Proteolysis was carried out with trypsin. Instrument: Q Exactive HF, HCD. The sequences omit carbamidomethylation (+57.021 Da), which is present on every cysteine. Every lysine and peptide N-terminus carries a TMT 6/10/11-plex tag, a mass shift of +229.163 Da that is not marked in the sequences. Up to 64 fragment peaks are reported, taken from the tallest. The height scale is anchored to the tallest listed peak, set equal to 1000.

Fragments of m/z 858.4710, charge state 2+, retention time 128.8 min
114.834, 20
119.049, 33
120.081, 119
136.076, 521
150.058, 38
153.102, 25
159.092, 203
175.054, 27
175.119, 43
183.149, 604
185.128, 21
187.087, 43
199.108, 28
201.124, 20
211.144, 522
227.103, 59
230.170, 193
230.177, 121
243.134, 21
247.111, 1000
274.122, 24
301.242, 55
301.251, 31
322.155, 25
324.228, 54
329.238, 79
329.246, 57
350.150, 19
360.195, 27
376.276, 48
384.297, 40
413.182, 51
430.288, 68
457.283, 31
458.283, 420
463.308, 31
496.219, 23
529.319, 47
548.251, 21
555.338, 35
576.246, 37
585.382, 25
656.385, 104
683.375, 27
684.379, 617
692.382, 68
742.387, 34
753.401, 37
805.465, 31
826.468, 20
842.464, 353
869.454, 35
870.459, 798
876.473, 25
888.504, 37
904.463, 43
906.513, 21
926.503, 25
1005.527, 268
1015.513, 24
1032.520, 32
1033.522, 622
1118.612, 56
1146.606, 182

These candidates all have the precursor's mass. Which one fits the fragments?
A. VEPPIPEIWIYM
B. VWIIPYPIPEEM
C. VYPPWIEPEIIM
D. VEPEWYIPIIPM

D fits best.

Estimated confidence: 0.99
Fragment matches:
| m/z | ion |
|---|---|
| 247.111 | y2 |
| 870.459 | b5 |
| 1033.522 | b6 |
| 684.379 | b4 |
| 183.149 | IP-CO internal |
| 211.144 | IP internal |
| 136.076 | imm(Y) |
| 458.283 | b2 |
| 842.464 | a5 |
| 1005.527 | a6 |
| 159.092 | imm(W) |
| 230.170 | intact tag |
| 1146.606 | b7 |
| 656.385 | a4 |
| 329.238 | b1 |
| 430.288 | a2 |
| 227.103 | EP internal |
| 1118.612 | a7 |
| 301.242 | a1 |
| 324.228 | IPI internal |
| 413.182 | PEW internal |
| 150.058 | y1 |
| 576.246 | PEWY internal |
| 555.338 | b3 |
| 199.108 | EP-CO internal |
| 360.195 | y3 |
| 322.155 | WY-CO internal |
| 1015.513 | b6-H2O |
| 350.150 | WY internal |